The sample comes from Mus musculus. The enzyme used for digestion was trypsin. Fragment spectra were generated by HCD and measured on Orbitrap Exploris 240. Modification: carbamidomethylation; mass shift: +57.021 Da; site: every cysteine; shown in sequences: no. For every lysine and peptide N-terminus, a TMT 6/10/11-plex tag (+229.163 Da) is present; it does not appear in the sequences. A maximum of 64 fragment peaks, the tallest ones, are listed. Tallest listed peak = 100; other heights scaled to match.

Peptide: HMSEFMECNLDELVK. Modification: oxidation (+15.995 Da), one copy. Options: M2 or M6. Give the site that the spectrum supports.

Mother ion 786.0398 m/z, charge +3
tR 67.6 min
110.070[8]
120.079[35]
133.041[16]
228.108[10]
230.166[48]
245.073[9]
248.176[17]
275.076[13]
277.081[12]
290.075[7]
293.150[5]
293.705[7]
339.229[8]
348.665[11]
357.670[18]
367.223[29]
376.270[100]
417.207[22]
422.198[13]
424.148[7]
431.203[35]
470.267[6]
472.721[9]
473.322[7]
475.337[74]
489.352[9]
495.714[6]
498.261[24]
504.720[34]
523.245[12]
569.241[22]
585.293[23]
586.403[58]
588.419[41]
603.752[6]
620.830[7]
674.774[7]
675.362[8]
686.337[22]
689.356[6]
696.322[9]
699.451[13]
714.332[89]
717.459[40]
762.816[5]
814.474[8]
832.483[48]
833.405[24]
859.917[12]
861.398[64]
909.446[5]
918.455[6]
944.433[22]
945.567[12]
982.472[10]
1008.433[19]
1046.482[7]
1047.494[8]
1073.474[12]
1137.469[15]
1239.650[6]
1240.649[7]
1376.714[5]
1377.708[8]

The modified site is M6, giving HMSEFM(+15.99)ECNLDELVK. Fits M6, not M2: b5²⁺ at 431.203, b4 at 714.332 and b5 at 861.398.

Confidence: near certain, 99%
Marked peaks: imm. H (110.07) | imm. F (120.08) | imm. C(cam) (133.04) | tag ion (230.17) | internal DE (245.07) | internal CN (275.08) | internal M(+15.99)E (277.08) | internal EC (290.08) | b3²⁺ (293.15) | a1 (339.23) | b4-H2O²⁺ (348.67) | b4²⁺ (357.67) | b1 (367.22) | y1 (376.27) | b5-H2O²⁺ (422.20) | internal EFM(+15.99) (424.15) | b5²⁺ (431.20) | a2 (470.27) | y2 (475.34) | b6-H2O²⁺ (495.71) | b2 (498.26) | b6²⁺ (504.72) | b7²⁺ (569.24) | b3 (585.29) | y3 (588.42) | a4 (686.34) | b4-H2O (696.32) | y4-H2O (699.45) | b4 (714.33) | y4 (717.46) | b10²⁺ (762.82) | y5-H2O (814.47) | y5 (832.48) | a5 (833.41) | b5 (861.40) | b6-CH4SO (944.43) | y6 (945.57) | b6 (1008.43) | b7-CH4SO (1073.47) | b7 (1137.47)